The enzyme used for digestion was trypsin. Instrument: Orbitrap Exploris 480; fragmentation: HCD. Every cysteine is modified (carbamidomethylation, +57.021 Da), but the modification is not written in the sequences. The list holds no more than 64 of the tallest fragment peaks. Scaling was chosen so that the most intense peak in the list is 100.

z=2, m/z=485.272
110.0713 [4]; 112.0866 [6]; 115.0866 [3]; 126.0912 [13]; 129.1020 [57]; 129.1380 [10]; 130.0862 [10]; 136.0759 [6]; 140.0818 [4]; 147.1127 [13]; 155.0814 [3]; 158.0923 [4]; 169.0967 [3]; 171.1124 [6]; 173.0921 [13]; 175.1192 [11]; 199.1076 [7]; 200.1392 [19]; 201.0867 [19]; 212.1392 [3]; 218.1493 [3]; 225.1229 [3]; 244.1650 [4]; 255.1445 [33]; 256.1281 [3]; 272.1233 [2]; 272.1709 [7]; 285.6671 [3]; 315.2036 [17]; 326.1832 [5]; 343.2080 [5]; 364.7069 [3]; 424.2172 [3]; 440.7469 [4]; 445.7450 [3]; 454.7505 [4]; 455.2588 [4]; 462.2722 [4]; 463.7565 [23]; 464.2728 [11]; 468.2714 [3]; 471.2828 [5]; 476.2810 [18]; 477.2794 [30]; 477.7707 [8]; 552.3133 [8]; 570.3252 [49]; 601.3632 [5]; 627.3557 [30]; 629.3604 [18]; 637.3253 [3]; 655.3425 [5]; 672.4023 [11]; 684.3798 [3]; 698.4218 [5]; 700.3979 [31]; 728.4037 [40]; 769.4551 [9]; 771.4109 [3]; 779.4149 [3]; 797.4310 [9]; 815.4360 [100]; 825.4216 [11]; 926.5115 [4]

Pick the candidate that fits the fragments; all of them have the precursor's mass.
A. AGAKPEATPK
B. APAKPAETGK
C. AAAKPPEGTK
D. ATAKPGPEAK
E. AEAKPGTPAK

AEAKPGTPAK, choice E. The b and y ions that match come to 2 for A, 2 for B, 1 for C, 3 for D and 10 for E.

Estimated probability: 99%
Assignments:
147.1127: y1
218.1493: y2
315.2036: y3
570.3252: y6
285.6671: y6++
698.4218: y7
769.4551: y8
201.0867: b2
272.1233: b3
655.3425: b7
129.1020: y1-H2O
130.0862: y1-NH3
200.1392: y2-H2O
455.2588: y5-H2O
552.3133: y6-H2O
440.7469: y9-H2O++
637.3253: b7-H2O
173.0921: a2
256.1281: internal PGT
424.2172: internal PGTPA